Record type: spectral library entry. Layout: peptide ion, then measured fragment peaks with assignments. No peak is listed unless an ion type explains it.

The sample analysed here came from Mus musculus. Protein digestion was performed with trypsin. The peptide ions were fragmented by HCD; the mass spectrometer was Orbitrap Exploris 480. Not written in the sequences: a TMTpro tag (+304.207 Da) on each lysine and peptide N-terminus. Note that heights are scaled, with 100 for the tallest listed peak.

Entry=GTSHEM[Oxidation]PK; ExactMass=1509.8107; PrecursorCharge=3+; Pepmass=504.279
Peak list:
274.692	9.17% y(2)^2
305.216	29.87% intact tag
335.188	15.88% b(4)-18^2
344.193	53.03% b(4)^2
362.238	6.91% b(1)
408.715	52.87% b(5)^2
412.734	7.64% y(4)^2
451.323	76.02% y(1)
463.286	20.10% b(2)
482.234	7.75% b(6)^2
482.948	6.29% precursor-64^3
522.324	12.45% a(3)
532.308	25.42% b(3)-18
548.377	100.00% y(2)
550.319	85.85% b(3)
631.413	26.07% y(3)-64
659.384	18.08% a(4)
687.379	18.33% b(4)
760.458	7.81% y(4)-64
788.427	5.83% a(5)
816.420	17.74% b(5)
899.461	8.10% b(6)-64
$$$$
Certainty: confident, 99%

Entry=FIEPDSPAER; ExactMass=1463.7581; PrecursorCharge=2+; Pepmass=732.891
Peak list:
157.098	1.70% SP-28 internal
158.093	3.16% y(1)-17
169.098	2.48% PA internal
175.120	31.52% y(1)
185.094	1.78% SP internal
213.089	1.65% PD internal
256.131	1.60% SPA internal
282.111	1.89% PDS-18 internal
287.137	1.74% y(2)-17
298.142	4.17% PAE internal
300.121	3.40% PDS internal
305.216	5.44% intact tag
385.174	1.89% SPAE internal
424.290	7.93% a(1)
452.286	20.19% b(1)
455.228	9.61% y(4)-17
468.212	2.36% PDSPA internal
472.255	9.81% y(4)
537.376	2.36% a(2)
541.276	4.24% y(5)-18
542.260	4.91% y(5)-17
559.287	100.00% y(5)
565.371	10.78% b(2)
597.256	2.20% PDSPAE internal
657.288	2.49% y(6)-17
666.418	2.93% a(3)
694.414	27.25% b(3)
754.341	5.71% y(7)-17
771.368	35.30% y(7)
900.412	6.24% y(8)
906.496	15.10% b(5)
965.534	1.65% a(6)
975.518	2.81% b(6)-18
993.530	5.13% b(6)
1013.497	9.53% y(9)
$$$$
Certainty: confident, 99%

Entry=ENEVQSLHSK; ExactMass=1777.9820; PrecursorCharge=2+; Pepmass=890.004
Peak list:
305.217	16.90% intact tag
406.265	10.17% a(1)
434.260	37.57% b(1)
451.322	41.34% y(1)
520.346	7.86% y(2)-18
538.355	92.13% y(2)
548.304	9.95% b(2)
649.352	27.65% a(3)
657.405	12.02% y(3)-18
675.415	100.00% y(3)
677.346	51.29% b(3)
748.420	15.02% a(4)
776.417	42.75% b(4)
788.498	23.13% y(4)
875.533	20.53% y(5)
880.999	9.89% precursor-18^2
881.497	12.55% precursor-17^2
904.475	56.11% b(5)
963.510	8.96% a(6)
973.496	11.68% b(6)-18
985.587	6.83% y(6)-18
986.571	9.81% y(6)-17
991.507	49.00% b(6)
1003.590	14.23% y(6)
1076.604	10.01% a(7)
1086.584	28.10% b(7)-18
1102.662	13.82% y(7)
1104.592	46.30% b(7)
1213.659	10.76% a(8)
1231.708	7.54% y(8)
1241.654	26.34% b(8)
1328.691	13.02% b(9)
1345.739	8.95% y(9)
$$$$
Certainty: confident, 99%

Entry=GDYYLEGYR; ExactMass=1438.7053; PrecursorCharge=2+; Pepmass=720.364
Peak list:
136.077	57.97% immonium Y
158.094	22.14% y(1)-17
175.120	75.82% y(1)
305.216	35.47% intact tag
395.207	70.60% y(3)
477.265	22.79% b(2)
507.224	7.77% y(4)-17
524.246	7.72% y(4)
640.332	22.91% b(3)
800.398	9.12% y(6)
803.397	40.82% b(4)
916.482	12.11% b(5)
963.463	100.00% y(7)
1045.524	9.28% b(6)
1061.465	7.69% y(8)-17
1078.484	6.65% y(8)
1102.545	10.11% b(7)
$$$$
Certainty: confident, 99%

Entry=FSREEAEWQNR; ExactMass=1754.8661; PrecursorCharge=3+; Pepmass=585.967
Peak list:
120.082	27.13% immonium F
158.093	26.63% y(1)-17
159.093	85.64% immonium W
175.120	100.00% y(1)
272.137	26.44% y(2)-17
289.164	21.92% y(2)
305.216	19.76% intact tag
348.214	14.78% b(3)^2
400.196	15.59% y(3)-17
417.223	28.76% y(3)
452.286	22.95% b(1)
477.257	15.07% b(5)^2
577.299	64.16% b(7)^2
580.292	11.62% precursor-17^3
580.625	16.06% precursor-17^3 isotope
603.304	99.70% y(4)
670.339	22.93% b(8)^2
678.396	22.48% b(3)-17
714.337	13.13% y(5)-18
732.347	44.48% y(5)
734.367	15.48% b(9)^2
803.384	63.91% y(6)
807.436	16.50% b(4)-17
932.428	39.70% y(7)
936.482	12.01% b(5)-17
1043.463	15.07% y(8)-18
1061.473	51.44% y(8)
1287.579	31.63% y(10)-17
$$$$
Certainty: confident, 99%

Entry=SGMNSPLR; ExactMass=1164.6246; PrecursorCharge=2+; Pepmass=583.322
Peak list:
158.093	15.86% y(1)-17
175.120	100.00% y(1)
271.178	14.55% y(2)-17
305.216	24.32% intact tag
368.232	54.84% y(3)-17
385.258	29.74% y(3)
392.249	20.11% b(1)
449.271	19.99% b(2)
454.280	6.99% y(4)-18
455.264	15.65% y(4)-17
472.291	20.01% y(4)
552.317	6.62% a(3)
569.307	16.34% y(5)-17
574.318	6.57% precursor-18^2
580.312	34.27% b(3)
694.356	41.24% b(4)
753.396	15.96% a(5)
763.378	22.38% b(5)-18
774.396	15.68% y(7)
781.388	54.63% b(5)
$$$$
Certainty: confident, 99%